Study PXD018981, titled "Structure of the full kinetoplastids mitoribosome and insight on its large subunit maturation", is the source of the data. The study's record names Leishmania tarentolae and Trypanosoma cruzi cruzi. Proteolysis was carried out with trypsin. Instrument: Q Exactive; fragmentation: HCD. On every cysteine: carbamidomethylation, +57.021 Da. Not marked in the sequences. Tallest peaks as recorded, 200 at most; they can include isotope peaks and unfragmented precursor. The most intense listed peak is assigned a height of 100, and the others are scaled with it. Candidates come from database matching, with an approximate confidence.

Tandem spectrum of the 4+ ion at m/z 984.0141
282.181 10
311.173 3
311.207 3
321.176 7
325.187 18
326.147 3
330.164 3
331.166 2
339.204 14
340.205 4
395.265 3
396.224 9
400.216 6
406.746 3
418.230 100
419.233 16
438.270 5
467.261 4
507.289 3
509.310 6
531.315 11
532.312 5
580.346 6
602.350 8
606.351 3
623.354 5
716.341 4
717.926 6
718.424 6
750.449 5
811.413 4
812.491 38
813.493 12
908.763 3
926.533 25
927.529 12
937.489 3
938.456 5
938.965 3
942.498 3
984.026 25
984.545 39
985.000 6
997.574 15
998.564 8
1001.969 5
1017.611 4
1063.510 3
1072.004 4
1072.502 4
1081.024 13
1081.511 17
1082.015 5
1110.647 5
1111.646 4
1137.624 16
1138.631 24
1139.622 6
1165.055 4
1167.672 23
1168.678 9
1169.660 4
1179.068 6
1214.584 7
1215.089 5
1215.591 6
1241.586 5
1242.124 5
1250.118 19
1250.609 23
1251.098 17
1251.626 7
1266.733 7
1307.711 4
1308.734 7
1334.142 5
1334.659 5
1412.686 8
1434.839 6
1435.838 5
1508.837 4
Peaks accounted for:
y3: 321.176
y4: 418.230
y5: 531.315
y6: 602.350
y8: 812.491
y8^2: 406.746
y9: 926.533
y10: 997.574
y11: 1110.647
y12: 1167.672
y13: 1266.733
y15: 1434.839
y15^2: 717.926
b17^2: 1001.969
b19^2: 1081.024
b21^2: 1179.068
b22^2: 1214.584
b23^2: 1250.118
b25^2: 1334.142
y4-H2O: 400.216
b19-H2O^2: 1072.004
b23-NH3^2: 1241.586
int(PLA): 282.181
int(AAPA): 311.173
int(NPL): 325.187
int(APVA): 339.204
int(PLAI): 395.265
int(LANP): 396.224
int(PAVGL): 438.270
int(PVAAPA): 507.289
int(PAVGLA): 509.310
int(APVA)+i: 340.205
y4+i: 419.233
y15^2+i: 718.424
y8+i: 813.493
y9+i: 927.529
b19-H2O^2+i: 1072.502
y11+i: 1111.646
y12+i: 1168.678
b22^2+i: 1215.089
b22^2+2i: 1215.591
b23^2+i: 1250.609
y15+i: 1435.838
Peptide: KTASMLSHYSQQQQQQQSAPVAAPAVGLANPLAIPSSK
Probability correct: 90%
Mods: none | Error: +1.5 ppm | Share of listed intensity explained: 64% | Backbone bonds with an ion: 15 of 37 | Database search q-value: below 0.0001 | Organism: Leishmania tarentolae | Observed mass: 3932.027 Da | Residues the ladder does not order: K1-Q17, S18-A19, P20-V21, P24-A25, P31-L32, S36-K38